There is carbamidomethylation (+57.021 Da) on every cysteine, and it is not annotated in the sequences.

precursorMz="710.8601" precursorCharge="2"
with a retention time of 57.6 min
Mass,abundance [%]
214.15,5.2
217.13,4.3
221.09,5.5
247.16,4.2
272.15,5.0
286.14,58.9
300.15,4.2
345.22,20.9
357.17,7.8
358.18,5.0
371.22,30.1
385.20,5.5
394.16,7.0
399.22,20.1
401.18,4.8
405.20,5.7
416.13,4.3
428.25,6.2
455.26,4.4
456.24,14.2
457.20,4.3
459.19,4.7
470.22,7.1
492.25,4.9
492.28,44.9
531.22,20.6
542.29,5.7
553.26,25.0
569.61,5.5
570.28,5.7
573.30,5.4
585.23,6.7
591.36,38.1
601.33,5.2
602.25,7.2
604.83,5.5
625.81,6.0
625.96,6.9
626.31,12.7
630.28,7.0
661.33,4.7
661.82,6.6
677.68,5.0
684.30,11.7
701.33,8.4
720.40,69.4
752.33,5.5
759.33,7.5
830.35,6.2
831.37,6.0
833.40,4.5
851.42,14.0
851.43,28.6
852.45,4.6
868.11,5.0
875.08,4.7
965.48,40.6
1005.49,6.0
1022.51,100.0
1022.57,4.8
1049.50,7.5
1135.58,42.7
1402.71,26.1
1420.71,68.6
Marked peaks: y3 345.22 | y4 492.28 | y5 591.36 | y6 720.40 | y7 851.43 | y8 965.48 | y9 1022.51 | y10 1135.58 | y11^2 625.81 | y12^2 661.33 | b3 286.14 | b4 399.22 | b5 456.24 | b6 570.28 | b7 701.33 | b8 830.35 | y9-NH3 1005.49 | b6-NH3 553.26 | b7-NH3 684.30 | a4 371.22 | a5 428.25 | a6 542.29 | prec 1420.71 | internal ADI 300.15 | internal ADIG 357.17 | y12^2 iso1 661.82
Suggested sequence: VADIGNMEVFVAR
Posterior probability: 0.99
Modifications: none
Molecular formula: C62H101N17O19S
Mass error: -8.7 ppm
Explained intensity: 72%
Cleavages seen: 10 of 12
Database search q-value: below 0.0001
Neutral mass: 1419.706 Da

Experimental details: Cleaved with trypsin.